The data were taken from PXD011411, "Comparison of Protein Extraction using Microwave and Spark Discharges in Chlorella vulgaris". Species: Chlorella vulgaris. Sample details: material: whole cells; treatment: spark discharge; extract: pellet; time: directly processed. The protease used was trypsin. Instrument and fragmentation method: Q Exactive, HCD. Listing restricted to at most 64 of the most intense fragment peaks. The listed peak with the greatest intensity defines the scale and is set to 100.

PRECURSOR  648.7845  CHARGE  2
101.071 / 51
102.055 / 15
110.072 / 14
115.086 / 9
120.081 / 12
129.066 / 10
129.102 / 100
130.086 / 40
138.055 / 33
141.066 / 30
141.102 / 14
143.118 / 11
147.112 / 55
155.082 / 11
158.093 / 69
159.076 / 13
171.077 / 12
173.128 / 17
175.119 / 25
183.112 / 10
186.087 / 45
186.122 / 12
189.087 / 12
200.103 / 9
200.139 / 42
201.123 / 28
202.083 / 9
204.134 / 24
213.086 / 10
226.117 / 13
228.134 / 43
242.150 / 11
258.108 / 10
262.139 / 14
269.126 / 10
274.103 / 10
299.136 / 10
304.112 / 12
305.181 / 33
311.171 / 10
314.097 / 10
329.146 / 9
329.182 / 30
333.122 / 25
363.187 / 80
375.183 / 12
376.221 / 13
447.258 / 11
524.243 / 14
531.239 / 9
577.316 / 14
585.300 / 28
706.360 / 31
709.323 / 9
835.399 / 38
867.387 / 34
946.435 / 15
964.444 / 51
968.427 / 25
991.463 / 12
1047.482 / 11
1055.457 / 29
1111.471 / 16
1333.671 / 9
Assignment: NAM[+15.9949]EEETITDK
Posterior probability: 99%
Mods: oxidation on M3
Theoretical neutral mass: 1295.5551 Da
Precursor mass error: -0.5 ppm
Share of listed intensity explained: 43%
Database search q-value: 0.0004
Protein: Nucleosome assembly protein (D9Q98_007763, A0A9D4YTH1)
Protein's organism: Chlorella vulgaris
Neutral mass: 1295.554 Da
Fragment assignments:
101.071 / 51 (n/a)
102.055 / 15 (E immonium)
110.072 / 14 (n/a)
115.086 / 9 (n/a)
120.081 / 12 (n/a)
129.066 / 10 (n/a)
129.102 / 100 (y1-H2O)
130.086 / 40 (y1-NH3)
138.055 / 33 (n/a)
141.066 / 30 (n/a)
141.102 / 14 (n/a)
143.118 / 11 (n/a)
147.112 / 55 (y1)
155.082 / 11 (n/a)
158.093 / 69 (a2)
159.076 / 13 (n/a)
171.077 / 12 (n/a)
173.128 / 17 (n/a)
175.119 / 25 (n/a)
183.112 / 10 (n/a)
186.087 / 45 (b2)
186.122 / 12 (n/a)
189.087 / 12 (n/a)
200.103 / 9 (n/a)
200.139 / 42 (n/a)
201.123 / 28 (n/a)
202.083 / 9 (n/a)
204.134 / 24 (n/a)
213.086 / 10 (n/a)
226.117 / 13 (n/a)
228.134 / 43 (n/a)
242.150 / 11 (n/a)
258.108 / 10 (n/a)
262.139 / 14 (y2)
269.126 / 10 (b3-CH4SO)
274.103 / 10 (n/a)
299.136 / 10 (n/a)
304.112 / 12 (n/a)
305.181 / 33 (n/a)
311.171 / 10 (n/a)
314.097 / 10 (n/a)
329.146 / 9 (n/a)
329.182 / 30 (n/a)
333.122 / 25 (b3)
363.187 / 80 (y3)
375.183 / 12 (n/a)
376.221 / 13 (n/a)
447.258 / 11 (n/a)
524.243 / 14 (n/a)
531.239 / 9 (n/a)
577.316 / 14 (y5)
585.300 / 28 (n/a)
706.360 / 31 (y6)
709.323 / 9 (n/a)
835.399 / 38 (y7)
867.387 / 34 (n/a)
946.435 / 15 (y8-H2O)
964.444 / 51 (y8)
968.427 / 25 (n/a)
991.463 / 12 (n/a)
1047.482 / 11 (y9-CH4SO)
1055.457 / 29 (n/a)
1111.471 / 16 (y9)
1333.671 / 9 (n/a)